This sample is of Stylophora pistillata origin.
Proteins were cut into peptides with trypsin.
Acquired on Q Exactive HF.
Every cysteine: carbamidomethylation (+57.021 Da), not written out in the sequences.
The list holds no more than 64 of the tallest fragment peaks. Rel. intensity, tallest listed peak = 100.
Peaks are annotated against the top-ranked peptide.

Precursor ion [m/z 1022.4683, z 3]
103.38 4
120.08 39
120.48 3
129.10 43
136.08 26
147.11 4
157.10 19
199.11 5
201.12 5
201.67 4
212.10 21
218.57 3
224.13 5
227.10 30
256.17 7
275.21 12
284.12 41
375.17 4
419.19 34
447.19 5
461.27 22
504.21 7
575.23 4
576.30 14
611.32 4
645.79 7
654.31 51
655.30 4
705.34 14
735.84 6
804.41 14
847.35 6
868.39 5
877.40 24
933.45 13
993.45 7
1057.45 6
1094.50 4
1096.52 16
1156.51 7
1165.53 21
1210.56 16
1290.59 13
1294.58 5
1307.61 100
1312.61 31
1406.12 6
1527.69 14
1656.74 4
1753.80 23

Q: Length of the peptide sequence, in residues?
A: 27 residues long.

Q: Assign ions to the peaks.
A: F immonium 120.08, a2 129.10, Y immonium 136.08, y1 147.11, b2 157.10, internal-PE-CO 199.11, internal-VT 201.12, internal-PN 212.10, internal-PE 227.10, b3 256.17, y2 275.21, internal-PEG 284.12, internal-YPN 375.17, internal-PEGY 447.19, y4 461.27, internal-PNYE 504.21, y5 576.30, y11-NH3²⁺ 645.79, y11²⁺ 654.31, y6 705.34, y12²⁺ 735.84, y7 804.41, y15-H2O²⁺ 868.39, y15²⁺ 877.40, y8 933.45, b9 993.45, b10 1094.50, y9 1096.52, b11 1165.53, y10 1210.56, y11-NH3 1290.59, y11 1307.61, b12 1312.61, y13 1527.69, y14 1656.74, y15 1753.80

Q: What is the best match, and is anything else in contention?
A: GVVTDDDKYTAFPEGYPNYEVEDGEKK
Confidence: 99%

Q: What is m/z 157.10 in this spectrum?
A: Identity of m/z 157.10: b2 - the first 2 residues (GV), charge 1+.

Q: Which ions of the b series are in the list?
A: b2, b3, b9, b10, b11 and b12.